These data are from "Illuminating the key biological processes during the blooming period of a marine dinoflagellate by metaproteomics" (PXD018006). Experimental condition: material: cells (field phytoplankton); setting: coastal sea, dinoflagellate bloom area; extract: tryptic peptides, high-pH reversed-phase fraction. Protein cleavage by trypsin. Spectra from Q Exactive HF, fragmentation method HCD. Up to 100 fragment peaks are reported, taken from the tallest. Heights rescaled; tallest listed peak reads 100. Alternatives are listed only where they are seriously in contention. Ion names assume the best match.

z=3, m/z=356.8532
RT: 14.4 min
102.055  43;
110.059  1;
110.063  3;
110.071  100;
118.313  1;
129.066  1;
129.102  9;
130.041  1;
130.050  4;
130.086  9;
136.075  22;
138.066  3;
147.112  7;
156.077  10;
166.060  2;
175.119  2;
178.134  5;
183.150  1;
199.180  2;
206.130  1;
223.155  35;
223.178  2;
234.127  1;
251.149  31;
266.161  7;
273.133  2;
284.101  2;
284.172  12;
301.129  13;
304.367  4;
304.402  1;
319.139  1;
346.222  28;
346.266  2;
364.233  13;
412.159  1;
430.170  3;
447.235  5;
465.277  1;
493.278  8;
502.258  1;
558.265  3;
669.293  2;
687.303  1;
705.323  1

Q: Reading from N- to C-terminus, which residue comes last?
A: Residue: lysine (K).

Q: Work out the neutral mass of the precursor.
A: Neutral mass = 3 × (m/z − 1.00728) = 1067.538 Da.

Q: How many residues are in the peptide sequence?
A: A total of 8 residues.

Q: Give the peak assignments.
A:
- y1 +K, 147.112
- y2 +H, 284.172
- y3 +Y, 447.235
- y5 +EE, 705.323
- b2 +HI, 251.149
- b3 +L, 364.233
- b4 +E, 493.278
- y1-H2O, 129.102
- y1-NH3, 130.086
- y2-H2O, 266.161
- y4-H2O, 558.265
- y5-H2O, 687.303
- b3-H2O, 346.222
- a2, 223.155
- internal YH-CO, 273.133
- internal YH, 301.129
- internal EYH-H2O, 412.159
- internal EYH, 430.170
- Imm-E, 102.055
- Imm-H, 110.071
- Imm-Y, 136.075

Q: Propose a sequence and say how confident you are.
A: HILEEYHK
Probability: 0.99